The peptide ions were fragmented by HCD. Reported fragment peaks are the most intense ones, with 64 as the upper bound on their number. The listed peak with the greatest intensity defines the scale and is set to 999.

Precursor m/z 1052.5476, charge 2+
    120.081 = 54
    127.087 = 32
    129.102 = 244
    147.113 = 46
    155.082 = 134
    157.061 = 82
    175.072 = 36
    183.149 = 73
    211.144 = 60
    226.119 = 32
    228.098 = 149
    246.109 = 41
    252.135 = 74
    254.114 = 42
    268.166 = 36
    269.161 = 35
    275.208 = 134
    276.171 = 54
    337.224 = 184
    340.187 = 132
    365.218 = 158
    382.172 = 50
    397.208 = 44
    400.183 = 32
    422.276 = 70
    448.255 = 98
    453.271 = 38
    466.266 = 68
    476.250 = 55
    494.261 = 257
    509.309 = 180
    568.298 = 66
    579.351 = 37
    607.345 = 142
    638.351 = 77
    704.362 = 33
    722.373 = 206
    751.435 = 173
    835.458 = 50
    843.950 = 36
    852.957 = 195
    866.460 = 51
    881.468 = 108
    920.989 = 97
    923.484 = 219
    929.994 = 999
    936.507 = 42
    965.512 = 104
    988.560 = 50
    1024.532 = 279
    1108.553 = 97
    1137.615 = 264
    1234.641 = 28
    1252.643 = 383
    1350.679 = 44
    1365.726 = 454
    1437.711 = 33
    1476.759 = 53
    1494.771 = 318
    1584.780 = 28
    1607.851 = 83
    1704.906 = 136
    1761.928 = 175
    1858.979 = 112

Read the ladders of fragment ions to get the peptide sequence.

The precursor sits at m/z 1052.5476 with charge 2+, so the neutral mass is 2103.081 Da.

y ions read from the C-terminal end; the starting point is water plus a proton (19.018):
y1 147.113: +128.095 = K
y2 275.208: +128.095 = K
y3 422.276: +147.068 = F
y4 509.309: +87.033 = S
y5 638.351: +129.042 = E
y6 751.435: +113.084 = L/I
y7 866.460: +115.025 = D
y8 923.484: +57.024 = G
y9 1024.532: +101.048 = T
y10 1137.615: +113.083 = L/I
y11 1252.643: +115.028 = D
y12 1365.726: +113.083 = L/I
y13 1494.771: +129.045 = E
y14 1607.851: +113.080 = L/I
y15 1704.906: +97.055 = P
y16 1761.928: +57.022 = G
y17 1858.979: +97.051 = P
Last y ion to MH+: 245.11 = a stretch of undetermined residues

b-ion ladder, read starting at the N-terminus, from a single proton (1.007):
b2 175.072: +174.065 = perhaps S + S
b3 246.109: +71.037 = A
b5 400.183: +154.074 = a gap that may be G + P (this step gives no order)

Sequence with mass gaps: (174.065 Da)APGPLELDLTGDLESFKK. Read L as L or I.

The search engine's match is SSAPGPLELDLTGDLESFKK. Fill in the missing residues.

SS weighs 174.064, for the gap of 174.065.
Its calculated mass is 2103.074 Da, and the precursor gives 2103.081.

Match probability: 99%
Peak labels: 929.99 is y17++; 1365.73 is y12; 1252.64 is y11; 1494.77 is y13; 1024.53 is y9; 1137.62 is y10; 494.26 is internal-PGPLE; 129.10 is y1-H2O; 923.48 is y8; 852.96 is y15++; 509.31 is y4; 1761.93 is y16; 751.44 is y6; 365.22 is internal-PGPL; 228.10 is b3-H2O; 607.35 is internal-PGPLEL; 1704.91 is y15; 155.08 is internal-PG; 275.21 is y2; 340.19 is internal-PLE; 1858.98 is y17; 881.47 is y16++; 965.51 is y18++; 920.99 is y17-H2O++; 1607.85 is y14; 157.06 is b2-H2O; 638.35 is y5; 252.14 is internal-PGP; 183.15 is internal-PL-CO; 422.28 is y3; 568.30 is internal-PLELD; 211.14 is internal-PL; 120.08 is imm. F; 276.17 is internal-FK; 1476.76 is y13-H2O; 866.46 is y7; 382.17 is b5-H2O; 147.11 is y1; 397.21 is internal-GPLE; 246.11 is b3; 453.27 is internal-PLEL; 268.17 is internal-GPL; 843.95 is y15-H2O++; 175.07 is b2; 400.18 is b5; 226.12 is internal-APG; 127.09 is internal-PG-CO; 1234.64 is y11-H2O